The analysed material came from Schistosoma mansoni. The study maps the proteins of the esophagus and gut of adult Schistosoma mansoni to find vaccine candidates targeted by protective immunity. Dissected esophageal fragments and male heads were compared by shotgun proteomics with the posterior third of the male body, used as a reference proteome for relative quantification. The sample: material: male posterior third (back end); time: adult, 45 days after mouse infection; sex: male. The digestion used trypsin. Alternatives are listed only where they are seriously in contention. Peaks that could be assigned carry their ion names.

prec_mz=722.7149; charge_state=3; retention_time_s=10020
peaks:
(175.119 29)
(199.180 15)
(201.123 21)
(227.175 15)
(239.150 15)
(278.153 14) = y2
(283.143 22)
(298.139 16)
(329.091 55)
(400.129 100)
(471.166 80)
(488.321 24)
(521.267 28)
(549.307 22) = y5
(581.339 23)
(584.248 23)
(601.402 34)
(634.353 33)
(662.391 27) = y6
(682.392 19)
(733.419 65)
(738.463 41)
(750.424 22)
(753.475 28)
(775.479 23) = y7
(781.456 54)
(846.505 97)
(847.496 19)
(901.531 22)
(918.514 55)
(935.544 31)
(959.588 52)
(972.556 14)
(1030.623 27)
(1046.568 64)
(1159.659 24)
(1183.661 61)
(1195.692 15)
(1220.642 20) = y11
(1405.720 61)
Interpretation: TAKPSTFNVDGC[Carbamidomethyl]LLLSAIMK - 0.90
Chemical formula: C95H160N24O29S2
Calculated monoisotopic mass: 2165.1224 Da
Error: +0.2 ppm
Intensity explained: 8%
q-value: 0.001
From protein: Putative lysosome-associated membrane glycoprotein (A0A3Q0KHN9)
Protein positions: 28-47
Termini: one end was not made by the enzyme